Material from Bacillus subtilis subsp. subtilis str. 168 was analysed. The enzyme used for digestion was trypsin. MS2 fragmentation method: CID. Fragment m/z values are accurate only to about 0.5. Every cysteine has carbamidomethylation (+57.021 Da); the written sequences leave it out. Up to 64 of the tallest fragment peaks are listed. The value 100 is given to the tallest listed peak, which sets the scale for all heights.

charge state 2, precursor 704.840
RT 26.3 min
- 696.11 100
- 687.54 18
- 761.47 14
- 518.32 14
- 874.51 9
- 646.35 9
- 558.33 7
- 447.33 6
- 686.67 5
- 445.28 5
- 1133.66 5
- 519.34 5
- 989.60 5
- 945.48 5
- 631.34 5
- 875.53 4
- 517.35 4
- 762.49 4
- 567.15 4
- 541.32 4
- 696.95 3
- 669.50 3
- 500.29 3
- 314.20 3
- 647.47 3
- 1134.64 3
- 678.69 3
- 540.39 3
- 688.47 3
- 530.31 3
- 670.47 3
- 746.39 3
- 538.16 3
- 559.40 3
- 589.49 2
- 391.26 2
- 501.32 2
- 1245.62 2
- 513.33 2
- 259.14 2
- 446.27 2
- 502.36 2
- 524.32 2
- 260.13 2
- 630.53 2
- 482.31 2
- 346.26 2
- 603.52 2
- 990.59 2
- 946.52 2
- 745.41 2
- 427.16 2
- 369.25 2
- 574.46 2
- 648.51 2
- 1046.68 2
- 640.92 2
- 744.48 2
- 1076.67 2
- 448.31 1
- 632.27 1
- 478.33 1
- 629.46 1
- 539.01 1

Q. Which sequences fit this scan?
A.
* QFGSDLDQATQAK (99%)

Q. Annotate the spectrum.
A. b2-NH3 at 259.14 | y3 at 346.26 | y4 at 447.33 | y4 iso1 at 448.31 | y5-H2O at 500.29 | b5-H2O at 517.35 | y5 at 518.32 | y5 iso1 at 519.34 | b6-NH3 at 631.34 | b6-NH3 iso1 at 632.27 | y6 at 646.35 | y6 iso1 at 647.47 | precursor-H2O(2+) at 696.11 | b7-H2O at 745.41 | b7-NH3 at 746.39 | y7 at 761.47 | y7 iso1 at 762.49 | y8 at 874.51 | y8 iso1 at 875.53 | b9-NH3 at 945.48 | b9-NH3 iso1 at 946.52 | y9 at 989.60 | y9 iso1 at 990.59 | y11 at 1133.66 | y11 iso1 at 1134.64 | b12-NH3 at 1245.62

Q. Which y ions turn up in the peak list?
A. y3, y4, y5, y6, y7, y8, y9 and y11.